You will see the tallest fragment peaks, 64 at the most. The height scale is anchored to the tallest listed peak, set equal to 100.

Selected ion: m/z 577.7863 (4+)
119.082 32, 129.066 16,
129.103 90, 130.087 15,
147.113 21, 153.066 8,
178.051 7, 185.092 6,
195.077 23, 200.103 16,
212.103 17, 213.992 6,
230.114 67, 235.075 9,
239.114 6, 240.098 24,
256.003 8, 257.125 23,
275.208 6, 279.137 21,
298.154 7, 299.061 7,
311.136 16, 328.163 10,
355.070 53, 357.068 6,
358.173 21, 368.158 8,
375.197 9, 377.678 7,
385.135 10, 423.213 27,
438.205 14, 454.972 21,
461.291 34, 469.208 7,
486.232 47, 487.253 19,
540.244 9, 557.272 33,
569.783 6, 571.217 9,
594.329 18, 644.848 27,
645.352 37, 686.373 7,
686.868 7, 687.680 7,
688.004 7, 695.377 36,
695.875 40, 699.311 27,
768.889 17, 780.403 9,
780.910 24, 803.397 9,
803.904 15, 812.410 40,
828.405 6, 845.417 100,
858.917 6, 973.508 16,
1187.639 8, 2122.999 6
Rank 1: TQQQAQSM[+15.9949]TTTIKPGDDWKK - high
Modifications: oxidation on M8
Monoisotopic mass: 2307.1165 Da
Intensity explained: 71%
Protein: Probable ATP-dependent RNA helicase DDX6 (DDX6, P26196)
Position in protein: 55-74
Peak annotations: 147.113: y1, 275.208: y2, 461.291: y3, 845.417: y7, 423.213: y7(2+), 973.508: y8, 487.253: y8(2+), 1187.639: y10, 594.329: y10(2+), 644.848: y11(2+), 695.377: y12(2+), 768.889: y13(2+), 812.410: y14(2+), 230.114: b2, 358.173: b3, 486.232: b4, 557.272: b5, 129.103: y1-H2O, 130.087: y1-NH3, 686.373: y12-H2O(2+), 686.868: y12-NH3(2+), 780.403: y14-CH4SO(2+), 803.397: y14-H2O(2+), 803.904: y14-NH3(2+), 212.103: b2-H2O, 469.208: b4-NH3, 540.244: b5-NH3, 200.103: int(QA), 235.075: int(SM[+15.9949]), 257.125: int(QQ), 328.163: int(QQA), 385.135: int(PGDD), 571.217: int(PGDDW), 699.311: int(PGDDWK), 645.352: y11(2+) 13C, 695.875: y12(2+) 13C

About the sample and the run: Species sampled: Homo sapiens. Fragmentation | HCD.